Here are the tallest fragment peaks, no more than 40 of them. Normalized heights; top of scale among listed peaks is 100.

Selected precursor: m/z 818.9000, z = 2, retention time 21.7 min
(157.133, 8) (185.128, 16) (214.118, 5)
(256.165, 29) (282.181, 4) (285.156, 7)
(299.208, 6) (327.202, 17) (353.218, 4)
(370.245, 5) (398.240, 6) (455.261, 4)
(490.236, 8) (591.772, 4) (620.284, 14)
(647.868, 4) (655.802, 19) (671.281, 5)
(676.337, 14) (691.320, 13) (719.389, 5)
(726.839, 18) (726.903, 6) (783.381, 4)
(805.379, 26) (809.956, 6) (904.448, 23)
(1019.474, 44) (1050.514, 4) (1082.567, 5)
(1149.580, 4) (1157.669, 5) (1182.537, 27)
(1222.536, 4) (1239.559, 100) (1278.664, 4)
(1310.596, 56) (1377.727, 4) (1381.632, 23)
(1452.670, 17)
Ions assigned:
1239.559  y10
1310.596  y11
1019.474  y8
256.165  b3
1182.537  y9
805.379  y6
904.448  y7
1381.632  y12
655.802  y11++
726.839  y13++
1452.670  y13
327.202  b4
185.128  b2
676.337  y5
620.284  y10++
691.320  y12++
490.236  y4
157.133  a2
299.208  a4
398.240  b5
370.245  a5
214.118  int. AAA
783.381  y14++
591.772  y9++
1222.536  y10-NH3
455.261  b6
Putative peptide: ALAAAGYDVEK(cm)NNSR
Estimated confidence: 75%
Precursor neutral mass: 1635.785 Da

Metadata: The sample was taken from Homo sapiens. Experimental condition: strain: JVM2; material: nuclear protein extract; genotype: BioID2-SOX11 fusion; treatment: doxycycline 0.1 ug/mL and biotin 50 uM; time: 24 h; extract: streptavidin pull-down of biotinylated proteins. Protein digestion was performed with trypsin. Recorded with HCD fragmentation (instrument: Orbitrap Fusion Lumos).